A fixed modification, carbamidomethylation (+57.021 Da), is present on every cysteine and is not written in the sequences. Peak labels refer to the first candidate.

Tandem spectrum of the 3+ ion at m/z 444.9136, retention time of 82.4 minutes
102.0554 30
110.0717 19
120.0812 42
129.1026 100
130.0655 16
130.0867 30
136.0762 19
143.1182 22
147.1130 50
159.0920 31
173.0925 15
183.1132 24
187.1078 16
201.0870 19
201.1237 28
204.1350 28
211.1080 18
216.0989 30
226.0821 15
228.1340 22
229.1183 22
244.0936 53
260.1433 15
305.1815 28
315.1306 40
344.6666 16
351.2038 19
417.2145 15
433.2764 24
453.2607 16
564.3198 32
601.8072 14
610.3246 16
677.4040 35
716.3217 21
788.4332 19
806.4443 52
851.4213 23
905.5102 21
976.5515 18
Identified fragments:
| m/z | ion |
|---|---|
| 147.11 | y1 |
| 204.14 | y2 |
| 305.18 | y3 |
| 433.28 | y4 |
| 564.32 | y5 |
| 677.40 | y6 |
| 806.44 | y7 |
| 905.51 | y8 |
| 453.26 | y8++ |
| 976.55 | y9 |
| 610.32 | y11++ |
| 228.13 | b2 |
| 129.10 | y1-H2O |
| 130.09 | y1-NH3 |
| 187.11 | y2-NH3 |
| 788.43 | y7-H2O |
| 601.81 | y11-NH3++ |
| 211.11 | b2-NH3 |
| 173.09 | internal-EA-CO |
| 201.09 | internal-EA |
| 201.12 | internal-VE-CO |
| 216.10 | internal-NE-CO |
| 226.08 | internal-NE-H2O |
| 229.12 | internal-VE |
| 244.09 | internal-NE |
| 260.14 | internal-MK |
| 315.13 | internal-NEA |
| 102.06 | imm. E |
Suggested sequence: INEAVELMKTGK, 99%
Modified residues: none; Molecular formula: C57H101N15O19S; Calculated mass: 1331.7119 Da; Precursor mass error: +5.3 ppm; Cleavages seen: 11 of 11; Source protein: Alcohol dehydrogenase 6 (ADH6, P28332); Taxon: Homo sapiens; Precursor neutral mass: 1331.719 Da

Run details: Sampled organism(s): Homo sapiens. Conditions of this sample: method: Q Exactive, LC-MS/MS. The protein sample was treated with trypsin for digestion. The fragmentation method was HCD.